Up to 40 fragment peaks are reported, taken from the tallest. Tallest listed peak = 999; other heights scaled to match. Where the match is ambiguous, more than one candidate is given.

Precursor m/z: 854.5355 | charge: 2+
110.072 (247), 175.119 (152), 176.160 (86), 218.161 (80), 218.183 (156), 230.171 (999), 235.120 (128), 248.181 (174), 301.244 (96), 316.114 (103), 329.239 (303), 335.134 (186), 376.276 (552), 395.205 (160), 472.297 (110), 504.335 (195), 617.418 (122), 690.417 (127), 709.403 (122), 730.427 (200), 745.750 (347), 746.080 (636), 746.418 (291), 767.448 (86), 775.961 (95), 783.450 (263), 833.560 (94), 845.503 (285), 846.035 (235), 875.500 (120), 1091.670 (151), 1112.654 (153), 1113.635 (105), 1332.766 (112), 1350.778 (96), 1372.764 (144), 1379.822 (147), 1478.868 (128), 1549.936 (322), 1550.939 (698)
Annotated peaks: whole tag at 230.17; a1 at 301.24; b1 at 329.24; y1 at 376.28; y2 at 504.34; y3 at 617.42; y7++ at 690.42; b3 at 833.56; y5 at 875.50; y7 at 1379.82
Likeliest peptide: (tmt)-VFK(tmt)EEIQK(tmt), probability 99%
Theoretical neutral mass: 1707.0539 Da; Matched intensity: 31%; Species: Rattus norvegicus; Measured neutral mass: 1707.056 Da

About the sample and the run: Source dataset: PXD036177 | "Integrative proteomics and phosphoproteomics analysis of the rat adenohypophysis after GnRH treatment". Organism: Rattus norvegicus. Recorded for this sample: material: adenohypophysis; multiplexed conditions: negative control and GnRH (gonadorelin) treated. Digestion enzyme: trypsin. Spectra were acquired by HCD fragmentation; the instrument was Q Exactive HF.